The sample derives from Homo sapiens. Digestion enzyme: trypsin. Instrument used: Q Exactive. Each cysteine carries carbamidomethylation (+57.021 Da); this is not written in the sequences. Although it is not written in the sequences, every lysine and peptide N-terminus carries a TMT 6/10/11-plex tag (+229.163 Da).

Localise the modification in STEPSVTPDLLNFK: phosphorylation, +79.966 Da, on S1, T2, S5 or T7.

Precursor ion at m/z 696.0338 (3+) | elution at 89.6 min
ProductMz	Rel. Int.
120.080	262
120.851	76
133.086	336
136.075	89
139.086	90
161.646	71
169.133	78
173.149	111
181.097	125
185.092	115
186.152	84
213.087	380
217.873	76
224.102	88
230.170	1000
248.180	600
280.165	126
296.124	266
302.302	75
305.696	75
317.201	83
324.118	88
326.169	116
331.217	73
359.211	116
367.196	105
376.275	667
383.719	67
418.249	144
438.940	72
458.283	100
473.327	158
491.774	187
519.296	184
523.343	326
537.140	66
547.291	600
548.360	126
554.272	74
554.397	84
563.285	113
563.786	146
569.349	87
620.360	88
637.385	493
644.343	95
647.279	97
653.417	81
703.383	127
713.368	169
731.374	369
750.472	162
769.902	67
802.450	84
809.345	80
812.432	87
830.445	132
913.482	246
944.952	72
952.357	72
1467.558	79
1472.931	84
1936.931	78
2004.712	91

The site is T7, and the peptide is written STEPSVT[+79.9663]PDLLNFK. For b5 at 731.374 and b6 at 830.445, T7 gives a match and placement on S5 gives none. The assignment to T7 agrees with b2 at 418.249, b3 at 547.291 and b5 at 731.374, while the assignment to T2 does not. The ion evidence from b2 at 418.249, b3 at 547.291 and b5 at 731.374 matches a modified T7 and not a modification on S1.

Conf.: 99%
Fragment matches: imm F at 120.080, intact tag at 230.170, b1 at 317.201, PDL internal at 326.169, y1 at 376.275, b2 at 418.249, a3 at 519.296, y2 at 523.343, b3 at 547.291, y3-NH3 at 620.360, y3 at 637.385, b4 at 644.343, a5 at 703.383, b5-H2O at 713.368, b5 at 731.374, y4 at 750.472, a6 at 802.450, b6-H2O at 812.432, b6 at 830.445, b7-H3PO4 at 913.482